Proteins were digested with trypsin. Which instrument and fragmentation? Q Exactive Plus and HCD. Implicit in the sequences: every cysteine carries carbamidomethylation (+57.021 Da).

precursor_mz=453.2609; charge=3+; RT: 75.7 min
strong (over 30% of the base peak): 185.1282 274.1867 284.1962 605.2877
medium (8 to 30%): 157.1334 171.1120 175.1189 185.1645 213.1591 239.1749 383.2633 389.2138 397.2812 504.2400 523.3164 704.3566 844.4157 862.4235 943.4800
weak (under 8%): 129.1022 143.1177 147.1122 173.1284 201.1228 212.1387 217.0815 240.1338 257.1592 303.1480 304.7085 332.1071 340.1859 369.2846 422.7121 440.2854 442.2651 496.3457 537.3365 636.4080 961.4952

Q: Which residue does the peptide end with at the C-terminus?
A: Residue: arginine (R).

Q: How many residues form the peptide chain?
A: Peptide length = 13 residues.

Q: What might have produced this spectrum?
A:
1) IAVIVGTVTDDVR, very high, 99%

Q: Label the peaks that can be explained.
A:
274.1867,y2
605.2877,y5
284.1962,b3
185.1282,b2
504.2400,y4
185.1645,internal VI-CO
157.1334,a2
389.2138,y3
213.1591,internal VI
844.4157,y8-H2O
943.4800,y9-H2O
175.1189,y1
397.2812,b4
704.3566,y6
171.1120,internal AV
862.4235,y8
383.2633,internal AVIV
173.1284,internal TV-CO
636.4080,b7-H2O
369.2846,a4
143.1177,internal AV-CO
201.1228,internal TV
303.1480,y5^2
217.0815,internal TD
496.3457,b5
257.1592,y2-NH3
961.4952,y9
332.1071,internal TDD
422.7121,y8-H2O^2

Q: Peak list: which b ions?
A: b2, b3, b4 and b5.

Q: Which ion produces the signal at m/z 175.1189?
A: The peak at m/z 175.1189 is y1: the last residue (R), charge 1+.

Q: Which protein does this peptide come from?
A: Large ribosomal subunit protein uL15/eL18 domain-containing protein (AXG93_2782s1060, A0A176WTB9), residues 107 to 119 (shared; other genes: 1).